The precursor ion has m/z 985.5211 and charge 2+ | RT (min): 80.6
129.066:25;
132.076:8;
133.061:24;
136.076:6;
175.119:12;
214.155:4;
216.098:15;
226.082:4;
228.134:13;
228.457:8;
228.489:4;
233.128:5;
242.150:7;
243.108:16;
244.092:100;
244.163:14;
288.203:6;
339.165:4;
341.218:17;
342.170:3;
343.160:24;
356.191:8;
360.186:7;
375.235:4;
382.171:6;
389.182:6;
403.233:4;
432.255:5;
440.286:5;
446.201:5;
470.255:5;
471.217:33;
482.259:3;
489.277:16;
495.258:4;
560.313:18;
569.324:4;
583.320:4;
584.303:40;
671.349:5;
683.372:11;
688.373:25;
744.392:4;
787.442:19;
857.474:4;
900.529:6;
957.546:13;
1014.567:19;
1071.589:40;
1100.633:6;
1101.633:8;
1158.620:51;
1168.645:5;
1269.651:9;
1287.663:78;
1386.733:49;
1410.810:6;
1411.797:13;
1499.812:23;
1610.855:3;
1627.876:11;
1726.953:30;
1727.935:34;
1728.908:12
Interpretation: QLDNIVGERGRLDSELR (90%)
Modifications: none
Theoretical neutral mass: 1969.0341 Da
Mass error: -3.3 ppm
Matched intensity: 32%
Bond coverage: 7 of 16
Protein: Keratin, type II cytoskeletal 6B (KRT6B, P04259)
Residues: 224-240
Residues whose order the peaks leave open: Q1-L2, D3-N4, G7-E8, R9-E15
What each peak is:
- y1, 175.119
- y2, 288.203
- y9, 1101.633
- y11, 1287.663
- y12, 1386.733
- y13, 1499.812
- y15, 1728.908
- b2, 242.150
- b4, 471.217
- b5, 584.303
- b6, 683.372
- y11-H2O, 1269.651
- b3-H2O, 339.165
- a2, 214.155
- internal LDN, 343.160

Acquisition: The sample comes from Homo sapiens. Pull-down of endogenously NeonGreen-tagged DNA polymerase theta (Polθ) from nuclear extracts of HEK-293T knock-in cells to identify its binding partners, compared with the same beads incubated in extracts of untagged parental HEK cells. The study addresses how Polθ repairs DNA double-strand breaks in mitosis and interacts with homologous recombination proteins; three independent experiments were analysed. Sample details: strain: HEK-293T; material: nuclear extract; extract: mNeonGreen-Trap immunoprecipitation. The peptides result from digestion with trypsin. Data were collected with HCD fragmentation on Orbitrap Exploris 480.